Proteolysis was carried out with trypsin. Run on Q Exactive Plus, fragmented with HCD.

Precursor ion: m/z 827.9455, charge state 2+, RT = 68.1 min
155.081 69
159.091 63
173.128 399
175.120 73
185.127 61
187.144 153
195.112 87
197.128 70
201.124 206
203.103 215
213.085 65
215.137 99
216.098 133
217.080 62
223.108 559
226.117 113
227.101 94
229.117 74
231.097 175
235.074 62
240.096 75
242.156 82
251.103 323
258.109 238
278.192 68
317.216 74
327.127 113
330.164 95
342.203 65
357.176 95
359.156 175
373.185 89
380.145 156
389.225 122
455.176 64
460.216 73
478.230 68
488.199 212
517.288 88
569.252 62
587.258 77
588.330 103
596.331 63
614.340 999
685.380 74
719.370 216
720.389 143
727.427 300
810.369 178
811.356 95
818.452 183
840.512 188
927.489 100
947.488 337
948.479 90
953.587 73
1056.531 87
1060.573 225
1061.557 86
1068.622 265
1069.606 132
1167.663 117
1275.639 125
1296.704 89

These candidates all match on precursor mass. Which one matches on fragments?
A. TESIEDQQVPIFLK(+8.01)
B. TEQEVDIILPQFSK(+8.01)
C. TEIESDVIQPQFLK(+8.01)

Answer: B, TEQEVDIILPQFSK(+8.01). Matches (b and y ions) = 1 for A, 13 for B and 1 for C.

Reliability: 99%
Marked peaks:
614.340,y(5)
727.427,y(6)
1068.622,y(9)
203.103,a(2)
488.199,b(4)
840.512,y(7)
359.156,b(3)
231.097,b(2)
389.225,y(3)
357.176,QEV internal
1296.704,y(11)
373.185,PQF internal
517.288,y(4)
242.156,y(2)
587.258,b(5)
953.587,y(8)
460.216,PQFS internal
342.203,DII internal
213.085,b(2)-H2O
596.331,y(5)-H2O
569.252,b(5)-H2O